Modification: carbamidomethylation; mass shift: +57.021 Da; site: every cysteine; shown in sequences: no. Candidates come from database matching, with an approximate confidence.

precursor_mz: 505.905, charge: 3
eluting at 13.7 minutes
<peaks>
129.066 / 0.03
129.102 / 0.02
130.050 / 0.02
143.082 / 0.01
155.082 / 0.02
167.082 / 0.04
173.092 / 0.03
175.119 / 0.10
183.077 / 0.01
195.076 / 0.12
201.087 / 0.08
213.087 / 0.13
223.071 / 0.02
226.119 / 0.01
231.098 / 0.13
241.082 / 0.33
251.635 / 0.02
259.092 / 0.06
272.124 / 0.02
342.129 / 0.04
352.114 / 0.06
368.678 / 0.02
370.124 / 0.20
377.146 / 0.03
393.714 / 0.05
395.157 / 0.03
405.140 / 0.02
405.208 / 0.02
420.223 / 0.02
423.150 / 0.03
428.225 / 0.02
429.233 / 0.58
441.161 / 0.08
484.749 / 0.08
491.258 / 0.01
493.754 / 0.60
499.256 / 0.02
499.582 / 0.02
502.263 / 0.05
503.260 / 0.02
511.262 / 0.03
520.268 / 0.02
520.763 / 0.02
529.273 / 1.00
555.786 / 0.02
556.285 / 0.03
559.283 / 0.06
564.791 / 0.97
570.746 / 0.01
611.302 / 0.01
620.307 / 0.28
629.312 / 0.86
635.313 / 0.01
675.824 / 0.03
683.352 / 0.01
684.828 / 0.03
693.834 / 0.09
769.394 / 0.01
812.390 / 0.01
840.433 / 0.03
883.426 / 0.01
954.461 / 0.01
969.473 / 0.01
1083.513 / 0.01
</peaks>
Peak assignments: 175.119 = y(1) +R; 405.208 = y(3) +TE; 502.263 = y(4) +P; 251.635 = y(4)(2+); 559.283 = y(5) +G; 393.714 = y(7)(2+) +RA; 429.233 = y(8)(2+) +A; 493.754 = y(9)(2+) +E; 529.273 = y(10)(2+) +A; 564.791 = y(11)(2+) +A; 629.312 = y(12)(2+) +E; 693.834 = y(13)(2+) +E; 259.092 = b(2) +EE; 769.394 = y(7)-NH3; 840.433 = y(8)-NH3; 969.473 = y(9)-NH3; 484.749 = y(9)-H2O(2+); 520.268 = y(10)-H2O(2+); 520.763 = y(10)-NH3(2+); 555.786 = y(11)-H2O(2+); 620.307 = y(12)-H2O(2+); 684.828 = y(13)-H2O(2+); 241.082 = b(2)-H2O; 370.124 = b(3)-H2O; 441.161 = b(4)-H2O; 231.098 = a(2); 129.066 = internal AG; 143.082 = internal AA; 155.082 = internal GP; 173.092 = internal EA-CO; 183.077 = internal EA-H2O; 201.087 = internal EA; 226.119 = internal AGP; 272.124 = internal EAA; 428.225 = internal AEAR
Plausible peptides:
1. EEEAAEARAGPTER 99%
Chemical formula: C60H98N20O26 | Theoretical neutral mass: 1514.6961 Da | Share of listed intensity explained: 87% | Residues the ladder does not order: R8-A9, T12-E13

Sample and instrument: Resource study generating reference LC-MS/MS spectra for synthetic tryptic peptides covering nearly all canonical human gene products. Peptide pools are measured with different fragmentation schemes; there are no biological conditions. The sample: run type: standard. These are HCD spectra. The sample consists of synthetic peptides.